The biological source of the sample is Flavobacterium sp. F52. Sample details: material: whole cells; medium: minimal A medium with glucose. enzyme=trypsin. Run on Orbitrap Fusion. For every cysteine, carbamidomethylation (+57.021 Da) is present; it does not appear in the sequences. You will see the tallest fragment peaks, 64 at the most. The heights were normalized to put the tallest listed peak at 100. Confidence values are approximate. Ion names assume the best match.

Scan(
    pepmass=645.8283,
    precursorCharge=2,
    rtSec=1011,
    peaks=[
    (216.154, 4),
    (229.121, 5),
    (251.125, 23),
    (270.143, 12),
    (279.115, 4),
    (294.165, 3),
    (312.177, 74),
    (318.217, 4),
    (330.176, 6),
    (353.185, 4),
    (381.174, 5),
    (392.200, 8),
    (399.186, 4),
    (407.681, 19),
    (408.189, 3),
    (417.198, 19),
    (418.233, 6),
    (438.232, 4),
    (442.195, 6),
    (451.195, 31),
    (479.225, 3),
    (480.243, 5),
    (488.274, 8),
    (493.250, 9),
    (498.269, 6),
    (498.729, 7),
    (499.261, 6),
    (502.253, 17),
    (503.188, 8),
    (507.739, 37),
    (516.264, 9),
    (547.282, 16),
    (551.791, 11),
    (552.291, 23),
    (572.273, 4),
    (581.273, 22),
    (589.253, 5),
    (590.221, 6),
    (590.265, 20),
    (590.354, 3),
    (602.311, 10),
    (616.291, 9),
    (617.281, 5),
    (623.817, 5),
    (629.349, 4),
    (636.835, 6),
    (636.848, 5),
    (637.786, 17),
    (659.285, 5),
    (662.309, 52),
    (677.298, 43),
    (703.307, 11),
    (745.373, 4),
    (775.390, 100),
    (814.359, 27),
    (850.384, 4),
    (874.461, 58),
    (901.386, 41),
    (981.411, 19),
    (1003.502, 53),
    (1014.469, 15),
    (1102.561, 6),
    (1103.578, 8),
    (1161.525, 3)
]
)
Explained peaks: 547.282 [y4], 662.309 [y5 +D], 775.390 [y6 +L], 874.461 [y7 +V], 1003.502 [y8 +E], 502.253 [y8++], 1102.561 [y9 +V], 551.791 [y9++], 602.311 [y10++ +T], 417.198 [b4], 516.264 [b5 +V], 629.349 [b6 +L], 493.250 [y8-H2O++], 270.143 [b3-H2O], 399.186 [b4-H2O]
Candidate peptides: {"STVEVLDEKDR": 0.99}
Modified residues: none
Theoretical neutral mass: 1289.6463 Da
Precursor mass error: -3.3 ppm
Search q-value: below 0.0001
Measured neutral mass: 1289.642 Da
Looks chimeric with: MFLSHSYDHR/2 at m/z 646.79, with 279.115 [b2], 312.177 [y2], 392.200 [b3], 590.265 [y4], 616.291 [b5], 677.298 [y5], 814.359 [y6], 901.386 [y7], 981.411 [b8], 1014.469 [y8]